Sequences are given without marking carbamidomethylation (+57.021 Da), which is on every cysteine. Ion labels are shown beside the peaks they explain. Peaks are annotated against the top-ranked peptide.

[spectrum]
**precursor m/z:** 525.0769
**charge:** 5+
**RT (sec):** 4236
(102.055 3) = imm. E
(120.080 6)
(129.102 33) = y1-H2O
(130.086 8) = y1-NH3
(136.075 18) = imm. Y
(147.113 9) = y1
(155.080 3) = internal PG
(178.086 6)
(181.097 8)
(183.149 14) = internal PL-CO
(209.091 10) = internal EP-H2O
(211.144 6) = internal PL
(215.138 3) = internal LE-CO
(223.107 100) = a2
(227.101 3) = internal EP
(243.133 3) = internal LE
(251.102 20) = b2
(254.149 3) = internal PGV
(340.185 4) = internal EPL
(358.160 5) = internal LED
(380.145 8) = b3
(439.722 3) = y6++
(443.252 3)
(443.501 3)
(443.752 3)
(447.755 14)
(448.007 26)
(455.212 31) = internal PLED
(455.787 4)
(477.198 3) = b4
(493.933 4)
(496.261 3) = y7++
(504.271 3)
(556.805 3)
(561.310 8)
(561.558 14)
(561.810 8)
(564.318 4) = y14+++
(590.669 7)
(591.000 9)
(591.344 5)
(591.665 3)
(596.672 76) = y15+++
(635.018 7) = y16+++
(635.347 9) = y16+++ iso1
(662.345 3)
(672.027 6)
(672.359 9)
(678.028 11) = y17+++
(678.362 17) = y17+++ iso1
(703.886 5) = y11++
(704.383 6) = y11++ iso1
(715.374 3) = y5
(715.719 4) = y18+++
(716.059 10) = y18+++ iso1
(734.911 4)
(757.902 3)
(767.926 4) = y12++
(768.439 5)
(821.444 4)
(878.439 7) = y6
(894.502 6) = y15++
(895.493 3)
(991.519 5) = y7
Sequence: SYEPLEDPGVKSVTKIYNYYKK, probability 99%
Formula: C122H185N27O37 | Monoisotopic mass: 2620.3425 Da | Share of listed intensity explained: 73% | Protein: Transaldolase (TALDO1, P37837) | Location: 205-226

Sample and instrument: Species of origin: Homo sapiens. Sample conditions: clinical group: acute myeloid leukemia; method: Q Exactive LC-MS/MS. The peptides come from proteins digested with trypsin. Ion dissociation was performed by HCD.